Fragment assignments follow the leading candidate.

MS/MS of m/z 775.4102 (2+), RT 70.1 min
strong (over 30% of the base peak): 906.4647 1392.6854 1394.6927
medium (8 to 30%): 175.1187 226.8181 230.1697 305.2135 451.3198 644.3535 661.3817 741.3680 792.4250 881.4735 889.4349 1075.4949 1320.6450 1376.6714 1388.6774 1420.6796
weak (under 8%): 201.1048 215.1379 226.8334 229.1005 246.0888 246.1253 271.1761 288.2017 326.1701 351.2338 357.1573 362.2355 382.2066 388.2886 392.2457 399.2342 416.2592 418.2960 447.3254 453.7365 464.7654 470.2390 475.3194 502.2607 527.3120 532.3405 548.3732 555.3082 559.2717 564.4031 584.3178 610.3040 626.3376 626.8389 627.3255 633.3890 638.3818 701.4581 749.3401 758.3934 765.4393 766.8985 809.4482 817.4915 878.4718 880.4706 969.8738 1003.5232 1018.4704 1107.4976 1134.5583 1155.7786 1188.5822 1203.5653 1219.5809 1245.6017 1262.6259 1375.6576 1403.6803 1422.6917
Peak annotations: 175.1187: y1 +R, 288.2017: y2 +L, 416.2592: y3 +Q, 644.3535: y5 +PM, 758.3934: y6 +N, 889.4349: y7 +M, 1018.4704: y8 +E, 1075.4949: y9 +G, 1188.5822: y10 +L, 362.2355: b1 +(+304.21)-G, 475.3194: b2 +L, 532.3405: b3 +G, 661.3817: b4 +E, 792.4250: b5 +M, 906.4647: b6 +N, 1003.5232: b7 +P, 1134.5583: b8 +M, 1262.6259: b9 +Q, 271.1761: y2-NH3, 399.2342: y3-NH3, 627.3255: y5-NH3, 741.3680: y6-NH3, 1245.6017: b9-NH3, 447.3254: a2, 633.3890: a4, 878.4718: a6, 766.8985: p-NH3^2+, 357.1573: int. PMQ, 470.2390: int. PMQL, 305.2135: intact tag
Matches:
- (+304.21)-GLGEMNPMQLR (confident, 99%)
Modified residues: a TMTpro tag on the N-terminus
Formula: C59[13C]7H113N17[15N]2O19S2
Theoretical neutral mass: 1548.8077 Da
Mass error: -1.2 ppm
Intensity explained: 35%
Backbone bonds with an ion: 10 of 10
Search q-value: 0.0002
Residues whose order the peaks leave open: none

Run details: Protein cleavage by trypsin. Spectrometer: Orbitrap Fusion Lumos.